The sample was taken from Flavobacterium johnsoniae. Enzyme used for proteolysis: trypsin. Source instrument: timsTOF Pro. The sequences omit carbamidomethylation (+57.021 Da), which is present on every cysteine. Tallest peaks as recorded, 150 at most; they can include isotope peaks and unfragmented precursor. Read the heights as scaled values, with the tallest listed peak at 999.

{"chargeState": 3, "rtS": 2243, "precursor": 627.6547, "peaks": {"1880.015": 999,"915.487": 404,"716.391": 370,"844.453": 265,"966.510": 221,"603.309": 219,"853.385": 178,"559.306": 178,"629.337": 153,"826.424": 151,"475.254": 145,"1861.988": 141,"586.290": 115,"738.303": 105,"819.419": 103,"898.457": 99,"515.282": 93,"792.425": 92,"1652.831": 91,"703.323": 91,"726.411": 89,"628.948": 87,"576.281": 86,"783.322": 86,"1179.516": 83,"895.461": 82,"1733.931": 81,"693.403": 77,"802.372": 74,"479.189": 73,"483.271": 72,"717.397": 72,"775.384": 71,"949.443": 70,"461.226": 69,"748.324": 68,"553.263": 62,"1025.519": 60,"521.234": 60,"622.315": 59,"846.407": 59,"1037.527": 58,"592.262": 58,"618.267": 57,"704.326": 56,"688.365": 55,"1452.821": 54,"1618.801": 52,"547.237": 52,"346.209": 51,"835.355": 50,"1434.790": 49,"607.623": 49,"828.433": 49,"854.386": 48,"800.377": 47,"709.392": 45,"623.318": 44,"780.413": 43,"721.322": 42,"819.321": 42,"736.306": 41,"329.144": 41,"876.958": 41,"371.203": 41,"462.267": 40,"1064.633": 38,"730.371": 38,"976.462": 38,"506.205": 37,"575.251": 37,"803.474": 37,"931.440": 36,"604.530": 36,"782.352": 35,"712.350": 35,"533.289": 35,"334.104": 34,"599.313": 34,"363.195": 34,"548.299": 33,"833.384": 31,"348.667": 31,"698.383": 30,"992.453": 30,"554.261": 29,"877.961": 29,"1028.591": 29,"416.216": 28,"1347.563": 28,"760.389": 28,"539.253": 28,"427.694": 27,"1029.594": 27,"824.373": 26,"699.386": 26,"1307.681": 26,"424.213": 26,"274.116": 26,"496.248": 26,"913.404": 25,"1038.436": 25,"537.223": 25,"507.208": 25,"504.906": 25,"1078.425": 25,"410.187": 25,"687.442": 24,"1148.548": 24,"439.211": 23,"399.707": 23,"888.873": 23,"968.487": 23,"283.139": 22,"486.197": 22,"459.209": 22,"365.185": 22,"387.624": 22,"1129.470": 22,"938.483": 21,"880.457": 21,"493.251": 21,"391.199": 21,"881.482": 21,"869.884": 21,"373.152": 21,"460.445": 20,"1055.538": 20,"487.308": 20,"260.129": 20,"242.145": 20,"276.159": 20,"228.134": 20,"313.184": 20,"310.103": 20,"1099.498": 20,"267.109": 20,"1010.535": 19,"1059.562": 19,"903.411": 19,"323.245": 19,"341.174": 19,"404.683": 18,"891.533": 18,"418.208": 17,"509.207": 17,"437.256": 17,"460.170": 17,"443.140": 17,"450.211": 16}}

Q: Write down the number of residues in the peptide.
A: Its length is 17 residues.

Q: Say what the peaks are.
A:
346.209,y3
475.254,y4
603.309,y5
716.391,y6
844.453,y7
915.487,y8
1028.591,y9
576.281,b6
853.385,b8
1037.527,b10
586.290,y5-NH3
698.383,y6-H2O
898.457,y8-NH3
721.322,b7-H2O
949.443,b9-NH3
1148.548,b11-NH3
329.144,int QEA
391.199,int YNI
479.189,int SNYN
699.386,y6-H2O iso1
717.397,y6 iso1
854.386,b8 iso1
1029.594,y9 iso1

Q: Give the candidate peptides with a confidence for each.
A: AFGVSNYNIAQIQEAQK
Reliability: near certain

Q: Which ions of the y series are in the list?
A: y3, y4, y5, y6, y7, y8 and y9.